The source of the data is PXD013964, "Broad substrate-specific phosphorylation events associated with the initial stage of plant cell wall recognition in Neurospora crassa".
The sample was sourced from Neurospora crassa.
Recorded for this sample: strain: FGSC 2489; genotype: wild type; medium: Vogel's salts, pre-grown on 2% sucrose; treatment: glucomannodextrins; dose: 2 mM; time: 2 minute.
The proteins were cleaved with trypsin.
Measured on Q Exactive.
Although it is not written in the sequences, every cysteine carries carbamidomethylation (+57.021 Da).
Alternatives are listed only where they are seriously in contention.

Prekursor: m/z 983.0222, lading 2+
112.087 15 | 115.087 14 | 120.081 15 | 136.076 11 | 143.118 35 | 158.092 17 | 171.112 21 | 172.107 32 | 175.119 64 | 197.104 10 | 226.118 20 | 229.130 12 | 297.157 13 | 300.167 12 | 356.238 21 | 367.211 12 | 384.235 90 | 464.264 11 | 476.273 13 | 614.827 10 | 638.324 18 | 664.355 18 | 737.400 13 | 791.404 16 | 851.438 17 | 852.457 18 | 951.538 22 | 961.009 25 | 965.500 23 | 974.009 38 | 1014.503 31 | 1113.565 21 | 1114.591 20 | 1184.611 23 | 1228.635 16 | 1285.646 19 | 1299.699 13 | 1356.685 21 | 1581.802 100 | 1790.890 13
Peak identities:
y1 +R	175.119
y4 +FAA	464.264
y6 +SS	638.324
y7 +V	737.400
y8 +N	851.438
y9 +Y	1014.503
y10 +V	1113.565
y11 +A	1184.611
y12 +T	1285.646
y13 +A	1356.685
y15 +PQ	1581.802
y15^2	791.404
b2 +AV	171.112
b4 +GR	384.235
b9	852.457
b10 +V	951.538
b10^2	476.273
b11 +Y	1114.591
b12 +N	1228.635
b12^2	614.827
b13^2 +V	664.355
b18	1790.890
y1-NH3	158.092
y2-NH3	229.130
y3-NH3	300.167
b4-NH3	367.211
a2	143.118
a4	356.238
precursor-H2O^2	974.009
internal PQ	226.118
internal PQA	297.157
immonium R-NH3	112.087
immonium F	120.081
immonium Y	136.076
Call: AVGRPQATAVYNVSSFAAR
Reliability: almost certain
Mods: none
Chemical formula: C86H137N27O26
Theoretical neutral mass: 1964.0228 Da
Precursor mass error: +3.6 ppm
Matched intensity: 87%
Termini: one end was not made by the enzyme
Stretches of unproven order: A1-V2, G3-R4, P5-Q6, F16-A18